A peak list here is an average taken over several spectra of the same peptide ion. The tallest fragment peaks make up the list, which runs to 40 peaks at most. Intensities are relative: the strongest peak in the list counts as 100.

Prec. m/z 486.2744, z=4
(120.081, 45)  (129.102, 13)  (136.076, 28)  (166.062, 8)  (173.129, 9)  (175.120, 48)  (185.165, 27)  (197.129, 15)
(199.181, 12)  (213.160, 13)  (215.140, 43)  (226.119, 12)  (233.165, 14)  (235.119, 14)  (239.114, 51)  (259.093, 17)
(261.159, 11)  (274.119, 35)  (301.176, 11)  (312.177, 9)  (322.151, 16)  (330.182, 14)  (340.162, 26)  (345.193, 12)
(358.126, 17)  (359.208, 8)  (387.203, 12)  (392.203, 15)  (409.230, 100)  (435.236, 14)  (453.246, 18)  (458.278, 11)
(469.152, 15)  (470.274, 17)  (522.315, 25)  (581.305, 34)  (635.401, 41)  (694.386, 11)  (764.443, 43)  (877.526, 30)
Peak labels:
mz,ion
175.120,y1+ +R
312.177,y2+ +H
409.230,y3+ +P
522.315,y4+ +L
635.401,y5+ +L
764.443,y6+ +E
877.526,y7+ +L
239.114,b2+ +TH
340.162,b3+ +T
453.246,b4+ +L
581.305,b5+ +Q
694.386,b6+ +I
392.203,y3-NH3+
322.151,b3-H2O+
435.236,b4-H2O+
197.129,internal TL-H2O
215.140,internal TL
235.119,internal PH
259.093,internal EE
Peptide: THTLQIEEILELLPHR
Estimated probability: 99%
Elemental formula: C87H144N24O26; Monoisotopic mass: 1941.0684 Da; Explained intensity: 62%; Protein: 3-hydroxyacyl-[acyl-carrier-protein] dehydratase FabZ (fabZ, P0A6Q6); Location: 5-20; Order not fixed by the main ion series: T1-H2, E7-I9

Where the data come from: The sample is from Escherichia coli. Frag. method: HCD.